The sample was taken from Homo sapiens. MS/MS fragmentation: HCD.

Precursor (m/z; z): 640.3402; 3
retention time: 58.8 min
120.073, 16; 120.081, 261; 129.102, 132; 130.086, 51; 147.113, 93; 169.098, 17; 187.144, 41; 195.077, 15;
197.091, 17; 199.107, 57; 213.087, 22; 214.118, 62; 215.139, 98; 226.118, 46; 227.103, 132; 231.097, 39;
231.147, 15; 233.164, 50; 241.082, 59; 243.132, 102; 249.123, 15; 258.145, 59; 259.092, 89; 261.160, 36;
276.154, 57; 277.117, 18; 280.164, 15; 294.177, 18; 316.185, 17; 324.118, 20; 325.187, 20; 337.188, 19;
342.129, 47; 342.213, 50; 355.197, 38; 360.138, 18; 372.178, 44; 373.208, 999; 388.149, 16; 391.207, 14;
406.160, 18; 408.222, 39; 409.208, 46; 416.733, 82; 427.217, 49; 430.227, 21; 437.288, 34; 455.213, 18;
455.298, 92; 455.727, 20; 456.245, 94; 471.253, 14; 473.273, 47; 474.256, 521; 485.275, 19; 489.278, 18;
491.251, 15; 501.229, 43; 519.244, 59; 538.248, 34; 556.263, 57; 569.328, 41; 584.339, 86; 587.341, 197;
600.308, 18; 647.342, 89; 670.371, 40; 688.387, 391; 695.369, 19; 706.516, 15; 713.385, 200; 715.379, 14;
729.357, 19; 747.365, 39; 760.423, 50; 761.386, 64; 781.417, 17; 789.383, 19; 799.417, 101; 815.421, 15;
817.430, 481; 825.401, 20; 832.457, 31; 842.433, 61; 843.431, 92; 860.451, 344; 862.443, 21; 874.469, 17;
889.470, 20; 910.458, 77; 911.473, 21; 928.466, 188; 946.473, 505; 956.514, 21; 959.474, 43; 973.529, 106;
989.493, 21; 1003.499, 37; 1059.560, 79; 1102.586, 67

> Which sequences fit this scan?
VNKIEEFLEETLTPEK
Confidence in the match: near certain, 99%

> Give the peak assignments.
{"imm(F)": 120.081, "y1-H2O": 129.102, "y1-NH3": 130.086, "y1": 147.113, "internal TL-CO": 187.144, "b2-NH3": 197.091, "internal TP": 199.107, "internal ET-H2O": 213.087, "b2": 214.118, "internal TL": 215.139, "internal PE": 227.103, "internal ET": 231.097, "internal FL-CO": 233.164, "internal EE-H2O": 241.082, "internal IE": 243.132, "internal EF-CO": 249.123, "y2-H2O": 258.145, "internal EE": 259.092, "internal FL": 261.160, "y2": 276.154, "internal EF": 277.117, "y5++": 294.177, "internal TLT": 316.185, "b3-NH3": 325.187, "internal EET-H2O": 342.129, "b3": 342.213, "y3-H2O": 355.197, "internal EET": 360.138, "internal IEE": 372.178, "y3": 373.208, "internal EEF-H2O": 388.149, "internal EEF": 406.160, "b4-H2O": 437.288, "b4": 455.298, "y4-H2O": 456.245, "y4": 474.256, "internal NKIE": 485.275, "internal IEEF": 519.244, "y5-H2O": 569.328, "b5": 584.339, "y5": 587.341, "y6-H2O": 670.371, "y6": 688.387, "b6-H2O": 695.369, "b6": 713.385, "y7-H2O": 799.417, "y7": 817.430, "a7": 832.457, "b7-H2O": 842.433, "b7-NH3": 843.431, "b7": 860.451, "y8-H2O": 928.466, "y8": 946.473, "b8-NH3": 956.514, "b8": 973.529, "y9": 1059.560, "b9": 1102.586}

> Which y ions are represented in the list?
y1, y2, y3, y4, y5, y6, y7, y8 and y9.

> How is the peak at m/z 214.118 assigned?
The peak at m/z 214.118 is assigned to b2, which represents the first 2 residues (VN), charge 1+.